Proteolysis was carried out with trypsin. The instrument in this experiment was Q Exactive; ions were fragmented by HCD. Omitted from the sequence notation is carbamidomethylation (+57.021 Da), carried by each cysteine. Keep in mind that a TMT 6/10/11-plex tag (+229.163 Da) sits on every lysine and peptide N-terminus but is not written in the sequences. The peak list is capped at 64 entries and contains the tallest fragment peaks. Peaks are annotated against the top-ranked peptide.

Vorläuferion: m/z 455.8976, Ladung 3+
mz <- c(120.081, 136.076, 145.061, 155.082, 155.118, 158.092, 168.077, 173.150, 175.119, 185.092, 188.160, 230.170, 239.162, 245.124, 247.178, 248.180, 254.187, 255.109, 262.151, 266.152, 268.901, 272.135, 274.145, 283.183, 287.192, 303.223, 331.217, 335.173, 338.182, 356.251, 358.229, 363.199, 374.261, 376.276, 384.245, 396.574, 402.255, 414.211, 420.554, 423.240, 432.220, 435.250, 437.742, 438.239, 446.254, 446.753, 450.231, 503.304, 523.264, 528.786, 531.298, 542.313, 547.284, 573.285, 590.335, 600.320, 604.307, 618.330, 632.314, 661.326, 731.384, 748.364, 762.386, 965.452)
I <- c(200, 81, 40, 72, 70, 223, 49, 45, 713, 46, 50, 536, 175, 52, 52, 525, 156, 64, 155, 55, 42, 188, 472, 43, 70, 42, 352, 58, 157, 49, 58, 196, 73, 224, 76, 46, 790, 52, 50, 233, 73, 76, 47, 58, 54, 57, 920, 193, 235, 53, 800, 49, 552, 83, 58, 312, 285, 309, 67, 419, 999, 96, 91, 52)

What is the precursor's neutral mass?
1364.671 Da, which is the difference m/z − 1.00728 multiplied by 3.

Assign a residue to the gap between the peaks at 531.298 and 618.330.
They sit 87.032 apart, and that matches serine (S) (residue mass 87.032).

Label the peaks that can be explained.
175.119 = y1, 262.151 = y2, 363.199 = y3, 450.231 = y4, 547.284 = y5, 274.145 = y5 2+, 604.307 = y6, 661.326 = y7, 748.364 = y8, 331.217 = b1, 402.255 = b2, 531.298 = b3, 618.330 = b4, 762.386 = b6, 158.092 = y1-NH3, 245.124 = y2-NH3, 432.220 = y4-H2O, 384.245 = b2-H2O, 600.320 = b4-H2O, 303.223 = a1, 374.261 = a2, 503.304 = a3, 590.335 = a4, 145.061 = SG internal, 155.082 = GP internal, 185.092 = PS internal, 230.170 = intact tag

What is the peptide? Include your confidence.
1) TAESSGGPSTSR (high)

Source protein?
General transcription and DNA repair factor IIH helicase/translocase subunit XPB (ERCC3, P19447), residues 223 to 234.

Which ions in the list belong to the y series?
y1, y2, y3, y4, y5, y6, y7 and y8.

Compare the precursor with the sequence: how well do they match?
Theoretical m/z = 455.8984, thus error = -1.8 ppm.